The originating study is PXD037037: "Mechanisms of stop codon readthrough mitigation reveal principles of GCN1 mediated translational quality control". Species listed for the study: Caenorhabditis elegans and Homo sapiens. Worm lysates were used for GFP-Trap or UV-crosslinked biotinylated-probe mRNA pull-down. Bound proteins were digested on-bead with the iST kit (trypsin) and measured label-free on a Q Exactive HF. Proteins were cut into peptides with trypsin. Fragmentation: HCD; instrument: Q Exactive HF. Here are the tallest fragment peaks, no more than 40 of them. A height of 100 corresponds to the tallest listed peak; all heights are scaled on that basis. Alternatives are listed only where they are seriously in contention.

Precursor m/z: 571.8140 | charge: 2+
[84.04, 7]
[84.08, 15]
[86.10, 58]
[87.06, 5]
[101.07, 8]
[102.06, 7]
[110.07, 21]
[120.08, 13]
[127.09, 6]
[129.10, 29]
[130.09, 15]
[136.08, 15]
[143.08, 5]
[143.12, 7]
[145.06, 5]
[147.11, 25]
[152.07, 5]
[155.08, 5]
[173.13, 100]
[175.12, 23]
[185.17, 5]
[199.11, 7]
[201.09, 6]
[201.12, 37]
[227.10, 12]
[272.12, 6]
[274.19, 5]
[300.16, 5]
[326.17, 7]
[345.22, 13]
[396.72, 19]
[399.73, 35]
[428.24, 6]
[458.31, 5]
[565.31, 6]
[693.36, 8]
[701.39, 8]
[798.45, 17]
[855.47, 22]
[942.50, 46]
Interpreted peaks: 84.04 immonium E-H2O | 86.10 immonium L/I | 87.06 immonium N | 102.06 immonium E | 127.09 internal GP-CO | 145.06 internal SG | 155.08 internal GP | 173.13 a2 | 175.12 y1 | 199.11 internal PE-CO | 201.12 b2 | 227.10 internal PE | 274.19 y2 | 345.22 y3 | 399.73 y7 2+ | 428.24 y8 2+ | 458.31 y4 | 701.39 y6 | 798.45 y7 | 855.47 y8 | 942.50 y9
Suggested sequence: SLSGPENLAVR - very high, 99%
Modifications: none | Molecular formula: C48H83N15O17 | Precursor mass error: +3.8 ppm | Share of listed intensity explained: 66% | Backbone bonds with an ion: 8 of 10 | Protein match: Leucine-rich repeat-containing protein let-4 (sym-1, G5EFP4) | Species: Caenorhabditis elegans | Order taken from the database: S1-L2, E6-N7